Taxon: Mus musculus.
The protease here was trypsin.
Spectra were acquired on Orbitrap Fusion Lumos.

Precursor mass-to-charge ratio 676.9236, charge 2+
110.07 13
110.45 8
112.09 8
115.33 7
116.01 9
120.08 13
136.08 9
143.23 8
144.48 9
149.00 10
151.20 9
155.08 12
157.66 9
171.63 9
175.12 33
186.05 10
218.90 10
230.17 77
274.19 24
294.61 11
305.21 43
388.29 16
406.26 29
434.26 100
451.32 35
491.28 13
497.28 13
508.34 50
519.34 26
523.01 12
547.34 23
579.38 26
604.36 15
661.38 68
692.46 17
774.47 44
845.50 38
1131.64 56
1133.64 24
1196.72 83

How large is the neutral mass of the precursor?
Subtract 1.00728 from the m/z and multiply the result by 2: 1351.833 Da.

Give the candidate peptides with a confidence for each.
[TMTpro]-EINLAGK[TMTpro]
How sure: high

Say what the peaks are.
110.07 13 n/a
110.45 8 n/a
112.09 8 n/a
115.33 7 n/a
116.01 9 n/a
120.08 13 n/a
136.08 9 n/a
143.23 8 n/a
144.48 9 n/a
149.00 10 n/a
151.20 9 n/a
155.08 12 n/a
157.66 9 n/a
171.63 9 n/a
175.12 33 n/a
186.05 10 n/a
218.90 10 n/a
230.17 77 n/a
274.19 24 n/a
294.61 11 n/a
305.21 43 intact tag
388.29 16 n/a
406.26 29 a1
434.26 100 b1
451.32 35 y1
491.28 13 n/a
497.28 13 n/a
508.34 50 y2
519.34 26 a2
523.01 12 n/a
547.34 23 b2
579.38 26 y3
604.36 15 n/a
661.38 68 b3
692.46 17 y4
774.47 44 b4
845.50 38 b5
1131.64 56 n/a
1133.64 24 n/a
1196.72 83 n/a

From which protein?
CST complex subunit CTC1 (Ctc1, Q5SUQ9), residues 223 to 229.

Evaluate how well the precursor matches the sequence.
Referenced to the computed m/z of 676.9233, the error is +0.4 ppm.

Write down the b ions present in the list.
b1, b2, b3, b4 and b5.

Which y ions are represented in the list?
y1, y2, y3 and y4.